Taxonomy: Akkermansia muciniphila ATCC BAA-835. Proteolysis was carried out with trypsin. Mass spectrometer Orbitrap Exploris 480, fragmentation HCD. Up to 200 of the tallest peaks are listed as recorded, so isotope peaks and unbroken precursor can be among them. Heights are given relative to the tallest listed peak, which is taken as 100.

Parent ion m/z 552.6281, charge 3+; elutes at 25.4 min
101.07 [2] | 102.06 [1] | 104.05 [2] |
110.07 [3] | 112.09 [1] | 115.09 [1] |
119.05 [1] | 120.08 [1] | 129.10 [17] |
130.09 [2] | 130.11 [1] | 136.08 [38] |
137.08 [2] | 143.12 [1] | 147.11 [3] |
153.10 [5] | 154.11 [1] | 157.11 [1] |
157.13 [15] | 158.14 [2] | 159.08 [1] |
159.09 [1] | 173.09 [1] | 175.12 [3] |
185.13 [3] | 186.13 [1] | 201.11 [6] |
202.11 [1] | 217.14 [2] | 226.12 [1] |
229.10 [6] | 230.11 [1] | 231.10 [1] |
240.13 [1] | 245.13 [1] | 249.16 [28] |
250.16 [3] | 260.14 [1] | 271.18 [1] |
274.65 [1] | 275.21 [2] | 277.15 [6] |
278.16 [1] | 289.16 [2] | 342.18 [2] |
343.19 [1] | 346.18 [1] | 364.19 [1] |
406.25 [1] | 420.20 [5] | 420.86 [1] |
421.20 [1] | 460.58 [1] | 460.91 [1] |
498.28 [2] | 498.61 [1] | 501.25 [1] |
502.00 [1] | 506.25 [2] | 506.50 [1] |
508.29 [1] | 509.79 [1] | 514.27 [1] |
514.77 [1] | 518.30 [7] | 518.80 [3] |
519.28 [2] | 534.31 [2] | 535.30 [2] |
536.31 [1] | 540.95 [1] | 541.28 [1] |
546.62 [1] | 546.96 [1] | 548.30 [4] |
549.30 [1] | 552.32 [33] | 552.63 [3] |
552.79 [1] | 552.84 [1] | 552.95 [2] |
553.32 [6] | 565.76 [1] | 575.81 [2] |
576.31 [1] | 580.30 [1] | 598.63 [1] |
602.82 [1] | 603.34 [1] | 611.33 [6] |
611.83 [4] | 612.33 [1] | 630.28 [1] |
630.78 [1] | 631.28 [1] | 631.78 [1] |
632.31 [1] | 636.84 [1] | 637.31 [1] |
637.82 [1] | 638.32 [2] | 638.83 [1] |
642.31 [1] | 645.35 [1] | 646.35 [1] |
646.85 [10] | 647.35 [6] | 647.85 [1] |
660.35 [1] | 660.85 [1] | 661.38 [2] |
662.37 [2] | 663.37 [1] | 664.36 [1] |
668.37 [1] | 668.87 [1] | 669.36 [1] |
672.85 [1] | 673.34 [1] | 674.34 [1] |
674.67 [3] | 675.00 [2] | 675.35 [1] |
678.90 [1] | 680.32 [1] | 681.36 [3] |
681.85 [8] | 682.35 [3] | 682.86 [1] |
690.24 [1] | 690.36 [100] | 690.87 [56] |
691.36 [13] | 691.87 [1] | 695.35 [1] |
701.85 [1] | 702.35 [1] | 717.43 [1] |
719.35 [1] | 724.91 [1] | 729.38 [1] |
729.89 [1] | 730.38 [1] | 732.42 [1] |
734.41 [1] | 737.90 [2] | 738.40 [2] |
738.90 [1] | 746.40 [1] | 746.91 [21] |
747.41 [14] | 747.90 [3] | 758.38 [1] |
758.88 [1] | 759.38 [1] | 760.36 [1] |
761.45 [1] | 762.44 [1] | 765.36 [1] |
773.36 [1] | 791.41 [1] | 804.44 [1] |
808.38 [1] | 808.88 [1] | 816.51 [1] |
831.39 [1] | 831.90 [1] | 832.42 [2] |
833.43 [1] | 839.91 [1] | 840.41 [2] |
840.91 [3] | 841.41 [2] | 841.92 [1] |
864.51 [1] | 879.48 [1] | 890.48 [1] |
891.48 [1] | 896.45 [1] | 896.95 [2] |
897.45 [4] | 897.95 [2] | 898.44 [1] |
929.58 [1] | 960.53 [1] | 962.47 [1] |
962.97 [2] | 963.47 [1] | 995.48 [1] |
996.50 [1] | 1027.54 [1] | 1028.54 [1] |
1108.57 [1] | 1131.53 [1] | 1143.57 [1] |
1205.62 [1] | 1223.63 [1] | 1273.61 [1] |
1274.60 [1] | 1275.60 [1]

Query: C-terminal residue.
That is arginine (R).

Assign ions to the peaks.
| m/z | ion |
|---|---|
| 175.12 | y1 |
| 289.16 | y3 |
| 420.20 | y4 |
| 548.30 | y5 |
| 274.65 | y5^2 |
| 661.38 | y6 |
| 732.42 | y7 |
| 879.48 | y8 |
| 518.30 | y9^2 |
| 575.81 | y10^2 |
| 611.33 | y11^2 |
| 646.85 | y12^2 |
| 690.36 | y13^2 |
| 460.58 | y13^3 |
| 746.91 | y14^2 |
| 498.28 | y14^3 |
| 277.15 | b2 |
| 364.19 | b3 |
| 1108.57 | b10 |
| 157.11 | y1-H2O |
| 509.79 | y9-NH3^2 |
| 602.82 | y11-NH3^2 |
| 681.36 | y13-H2O^2 |
| 681.85 | y13-NH3^2 |
| 737.90 | y14-H2O^2 |
| 738.40 | y14-NH3^2 |
| 346.18 | b3-H2O |
| 760.36 | b7-NH3 |
| 249.16 | a2 |
| 546.62 | precursor-H2O^3 |
| 552.63 | precursor^3 |
| 159.08 | int. SA |
| 260.14 | int. KM |
| 104.05 | imm(M) |
| 112.09 | imm(R-NH3) |
| 120.08 | imm(F) |
| 136.08 | imm(Y) |
| 137.08 | imm(Y) M+1 |
| 250.16 | a2 M+1 |
| 278.16 | b2 M+1 |
| 460.91 | y13^3 M+1 |
| 498.61 | y14^3 M+1 |
| 518.80 | y9^2 M+1 |
| 546.96 | precursor-H2O^3 M+1 |
| 549.30 | y5 M+1 |
| 576.31 | y10^2 M+1 |
| 611.83 | y11^2 M+1 |
| 612.33 | y11^2 M+2 |
| 647.35 | y12^2 M+1 |
| 647.85 | y12^2 M+2 |
| 682.35 | y13-NH3^2 M+1 |
| 690.87 | y13^2 M+1 |
| 691.36 | y13^2 M+2 |
| 691.87 | y13^2 M+3 |
| 738.90 | y14-NH3^2 M+1 |
| 747.41 | y14^2 M+1 |
| 747.90 | y14^2 M+2 |

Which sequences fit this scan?
1. YLSAADRFAIKMGGR	99%
Probable second peptide in the scan: AIPMIYNKMDHEVQGAMKK (4+), giving y1 147.11, b2 185.13, y2 275.21, y5 534.31, y6 662.37, y8 890.48, y9 1027.54, y11 1273.61